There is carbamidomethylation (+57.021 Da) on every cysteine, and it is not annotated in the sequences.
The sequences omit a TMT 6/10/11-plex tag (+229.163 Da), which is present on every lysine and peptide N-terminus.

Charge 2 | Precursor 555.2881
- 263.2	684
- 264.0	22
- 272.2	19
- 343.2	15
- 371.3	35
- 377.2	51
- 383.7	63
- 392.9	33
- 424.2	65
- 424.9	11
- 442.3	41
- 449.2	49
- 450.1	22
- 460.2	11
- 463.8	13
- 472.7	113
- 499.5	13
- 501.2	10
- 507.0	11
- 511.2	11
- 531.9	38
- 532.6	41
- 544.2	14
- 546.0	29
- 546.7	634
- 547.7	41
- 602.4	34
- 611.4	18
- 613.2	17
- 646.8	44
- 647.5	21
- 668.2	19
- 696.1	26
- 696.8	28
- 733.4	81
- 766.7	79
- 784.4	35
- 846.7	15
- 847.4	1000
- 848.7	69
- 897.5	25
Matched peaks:
  263.2 y2
  377.2 y3
  442.3 b2
  546.7 precursor-H2O^2
  602.4 b3
  733.4 b4
  847.4 b5
Possible sequences: {"IVCMNPF": "95%"}
Calculated monoisotopic mass: 1108.5612 Da; Precursor error: +0.4 ppm; Bonds covered: 4 of 6; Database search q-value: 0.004; Protein match: 60S ribosomal protein L10 (PAPYR_5334, A0ABQ8UHV8); Protein positions: 199-205; Organism: Paratrimastix pyriformis; Termini: one end was not made by the enzyme; Residues the ladder does not order: I1-V2, P6-F7

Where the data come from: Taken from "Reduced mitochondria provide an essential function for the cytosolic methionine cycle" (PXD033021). This one is from Paratrimastix pyriformis. Conditions of this sample: material: cells; tmt channels: differential centrifugation subcellular fractions (LOPIT). enzyme=trypsin. These are CID spectra acquired on Orbitrap Fusion. Fragments were measured at unit resolution, so match them within 0.5 m/z.